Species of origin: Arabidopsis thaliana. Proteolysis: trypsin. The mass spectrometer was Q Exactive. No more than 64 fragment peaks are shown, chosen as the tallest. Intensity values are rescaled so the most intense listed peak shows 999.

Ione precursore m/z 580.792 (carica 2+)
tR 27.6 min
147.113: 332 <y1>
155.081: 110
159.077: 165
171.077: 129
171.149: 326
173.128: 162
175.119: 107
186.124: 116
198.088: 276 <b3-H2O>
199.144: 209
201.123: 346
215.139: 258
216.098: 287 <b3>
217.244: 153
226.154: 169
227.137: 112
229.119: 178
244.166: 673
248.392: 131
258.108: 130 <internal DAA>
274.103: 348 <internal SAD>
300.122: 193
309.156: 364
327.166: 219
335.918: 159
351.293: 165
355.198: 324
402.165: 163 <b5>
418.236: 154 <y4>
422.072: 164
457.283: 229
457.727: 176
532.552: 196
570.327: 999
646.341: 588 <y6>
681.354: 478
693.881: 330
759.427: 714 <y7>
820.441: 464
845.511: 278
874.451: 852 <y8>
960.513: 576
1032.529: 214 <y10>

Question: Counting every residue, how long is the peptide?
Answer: A total of 12 residues.

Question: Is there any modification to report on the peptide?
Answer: None.

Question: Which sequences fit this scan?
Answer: GASADILDAAEK
Estimated confidence: 99%

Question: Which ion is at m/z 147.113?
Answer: At m/z 147.113 the ion is y1, which denotes the last residue (K), charge 1+.